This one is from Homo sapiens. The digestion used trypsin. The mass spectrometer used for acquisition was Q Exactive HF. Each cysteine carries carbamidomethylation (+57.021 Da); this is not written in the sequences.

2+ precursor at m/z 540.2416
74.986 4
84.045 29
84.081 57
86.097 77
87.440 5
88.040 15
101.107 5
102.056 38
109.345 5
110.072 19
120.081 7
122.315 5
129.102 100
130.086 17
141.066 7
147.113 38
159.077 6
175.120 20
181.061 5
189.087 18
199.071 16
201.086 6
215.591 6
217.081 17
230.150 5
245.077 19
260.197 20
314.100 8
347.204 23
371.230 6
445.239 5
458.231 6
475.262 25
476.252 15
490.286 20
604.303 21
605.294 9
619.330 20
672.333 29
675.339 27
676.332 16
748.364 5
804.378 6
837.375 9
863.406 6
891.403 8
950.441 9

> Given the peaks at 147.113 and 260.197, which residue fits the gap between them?
Gap: 113.084 | Match: leucine or isoleucine (L/I) | Residue mass: 113.084

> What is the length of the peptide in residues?
Residue count: 9.

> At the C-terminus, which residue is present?
Lysine, i.e. K.

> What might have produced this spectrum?
ESDEETQ(deam)IK
Conf.: high

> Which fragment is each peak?
m/z 84.045: immonium E-H2O
m/z 84.081: immonium K-NH3
m/z 86.097: immonium L/I
m/z 88.040: immonium D
m/z 101.107: immonium K
m/z 102.056: a1
m/z 129.102: y1-H2O
m/z 130.086: y1-NH3
m/z 147.113: y1
m/z 189.087: a2
m/z 199.071: b2-H2O
m/z 217.081: b2
m/z 260.197: y2
m/z 314.100: b3-H2O
m/z 371.230: y3-H2O
m/z 490.286: y4
m/z 619.330: y5
m/z 748.364: y6
m/z 863.406: y7
m/z 950.441: y8

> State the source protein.
Apolipoprotein B-100 (APOB, P04114), residues 4047 to 4055.

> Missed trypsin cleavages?
None present.

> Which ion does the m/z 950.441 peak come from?
mz=950.441; ion=y8; description=the last 8 residues (SDEETQIK), charge 1+